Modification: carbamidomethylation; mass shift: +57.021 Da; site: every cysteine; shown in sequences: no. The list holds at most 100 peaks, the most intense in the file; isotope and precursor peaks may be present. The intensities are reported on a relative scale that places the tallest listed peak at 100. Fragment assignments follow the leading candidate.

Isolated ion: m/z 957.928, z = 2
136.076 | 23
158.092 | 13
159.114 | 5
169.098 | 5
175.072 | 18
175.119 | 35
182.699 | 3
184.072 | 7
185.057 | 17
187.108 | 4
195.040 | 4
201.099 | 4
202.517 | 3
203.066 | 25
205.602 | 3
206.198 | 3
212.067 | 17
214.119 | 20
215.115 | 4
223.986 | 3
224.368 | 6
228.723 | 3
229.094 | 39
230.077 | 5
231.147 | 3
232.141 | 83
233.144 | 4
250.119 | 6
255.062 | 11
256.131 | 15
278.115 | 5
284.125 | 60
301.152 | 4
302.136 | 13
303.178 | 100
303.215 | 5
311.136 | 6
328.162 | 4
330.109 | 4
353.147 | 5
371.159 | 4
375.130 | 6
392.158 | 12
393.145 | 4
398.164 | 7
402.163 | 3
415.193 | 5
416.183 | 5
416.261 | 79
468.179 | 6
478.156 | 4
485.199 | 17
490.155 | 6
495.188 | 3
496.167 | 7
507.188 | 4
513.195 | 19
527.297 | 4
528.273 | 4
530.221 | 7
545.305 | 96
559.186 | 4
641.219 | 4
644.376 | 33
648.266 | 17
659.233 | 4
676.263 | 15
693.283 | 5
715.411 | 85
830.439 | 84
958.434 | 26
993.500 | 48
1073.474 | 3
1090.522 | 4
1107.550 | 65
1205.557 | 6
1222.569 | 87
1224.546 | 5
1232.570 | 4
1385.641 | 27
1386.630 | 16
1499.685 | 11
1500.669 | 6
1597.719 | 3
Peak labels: imm. Y = 136.076; y1-NH3 = 158.092; int. SV-CO = 159.114; int. SV-H2O = 169.098; a2 = 175.072; y1 = 175.119; b2-H2O = 185.057; int. SV = 187.108; int. NN-CO = 201.099; b2 = 203.066; int. VN = 214.119; y2-NH3 = 215.115; int. NN = 229.094; int. DN = 230.077; y2 = 232.141; y2 13C = 233.144; int. NY-CO = 250.119; int. NY = 278.115; b3-H2O = 284.125; int. SVN = 301.152; b3 = 302.136; y3 = 303.178; int. VNN = 328.162; int. NNY = 392.158; b4-H2O = 398.164; int. SVNN = 415.193; b4 = 416.183; y4 = 416.261; int. NNYD = 507.188; b5-NH3 = 513.195; y5-H2O = 527.297; y5-NH3 = 528.273; b5 = 530.221; y5 = 545.305; y6 = 644.376; b6-NH3 = 676.263; b6 = 693.283; y7 = 715.411; y8 = 830.439; y9 = 993.500; y10-NH3 = 1090.522; y10 = 1107.550; y11-NH3 = 1205.557; y11 = 1222.569; y12 = 1385.641; y13 = 1499.685
Call: DSVNNYDNYDAVELAGR [very strong]
Mods: none | Calculated monoisotopic mass: 1913.8391 Da | Protein's organism: Sordaria macrospora | Measured neutral mass: 1913.841 Da | Order taken from the database: D1-S2

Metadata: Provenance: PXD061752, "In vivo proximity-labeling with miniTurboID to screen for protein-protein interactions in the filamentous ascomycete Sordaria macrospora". Biological source: Sordaria macrospora. Proximity labeling (BioID) with a smaller miniTurboID biotin ligase was tested in the filamentous fungus Sordaria macrospora, using the STRIPAK interactor SCI1 as bait. Strains expressing SCI1-TurboID, SCI1-miniTurboID (complementing a sci1 deletion) or free TurboID (control) were grown in three biological replicates, and biotinylated proteins were enriched and identified by label-free LC-MS. Recorded for this sample: material: mycelium, biotin affinity-enriched proteins; medium: Biomalt maize medium. The digest was prepared with trypsin. Acquisition was done on Q Exactive HF. The peak lists were processed by MaxQuant, which moves fragments of known charge to their 1+ m/z.